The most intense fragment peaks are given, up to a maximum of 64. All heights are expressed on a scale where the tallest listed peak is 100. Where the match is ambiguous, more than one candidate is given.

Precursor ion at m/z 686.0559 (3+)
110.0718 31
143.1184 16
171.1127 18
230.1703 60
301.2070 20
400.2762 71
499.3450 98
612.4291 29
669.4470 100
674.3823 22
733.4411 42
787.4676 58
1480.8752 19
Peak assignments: 669.4470 -> b5; 499.3450 -> b3; 400.2762 -> b2; 230.1703 -> intact tag; 787.4676 -> y7; 612.4291 -> b4; 674.3823 -> y6; 301.2070 -> b1; 171.1127 -> int IG; 143.1184 -> int IG-28
Best candidate: (+229.16)-AVVIGIGNSGGDIAVELSR
Assignment confidence: 0.90
Molecular formula: C86[13C]4H155N24[15N]O29; Theoretical neutral mass: 2055.1527 Da; Precursor mass error: -3.3 ppm; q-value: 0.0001; Organism: Danio rerio

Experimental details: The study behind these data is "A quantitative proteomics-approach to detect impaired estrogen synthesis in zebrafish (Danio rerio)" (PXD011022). The sample is from Danio rerio. Protease used: trypsin. Acquired on Q Exactive.